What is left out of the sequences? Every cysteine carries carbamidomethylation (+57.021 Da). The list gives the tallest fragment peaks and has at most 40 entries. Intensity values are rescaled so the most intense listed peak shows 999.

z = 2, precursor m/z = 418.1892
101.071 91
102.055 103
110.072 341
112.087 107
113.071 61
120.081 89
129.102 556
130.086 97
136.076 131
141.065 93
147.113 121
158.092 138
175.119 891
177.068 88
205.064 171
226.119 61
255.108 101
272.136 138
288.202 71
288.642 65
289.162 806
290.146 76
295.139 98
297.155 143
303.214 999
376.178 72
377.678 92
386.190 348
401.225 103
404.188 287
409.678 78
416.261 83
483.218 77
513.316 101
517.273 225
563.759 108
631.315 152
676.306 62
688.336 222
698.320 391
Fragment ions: imm(R-NH3) = 112.087 | b2-CH4SO = 141.065 | y1-NH3 = 158.092 | y1 = 175.119 | a2 = 177.068 | b2 = 205.064 | b3-CH4SO = 255.108 | y2-NH3 = 272.136 | y2 = 289.162 | precursor-CH4SO^2 = 386.190 | y3 = 404.188 | precursor-NH3^2 = 409.678 | b5-CH4SO = 483.218 | y4 = 517.273 | y5 = 631.315 | y6 = 688.336
Rank 1: M(+15.99)GNLDNR, 99%
Modifications: oxidation on M1
Precursor error: -1.9 ppm
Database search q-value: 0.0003
Species: Mus musculus
Precursor neutral mass: 834.364 Da
Order not fixed by the main ion series: none

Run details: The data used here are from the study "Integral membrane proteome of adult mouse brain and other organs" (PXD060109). Taxonomy: Mus musculus. Conditions of this sample: genotype: wild type; material: intestine; extract: integral membrane fraction (carbonate-extracted); time: adult. The digesting enzyme was trypsin.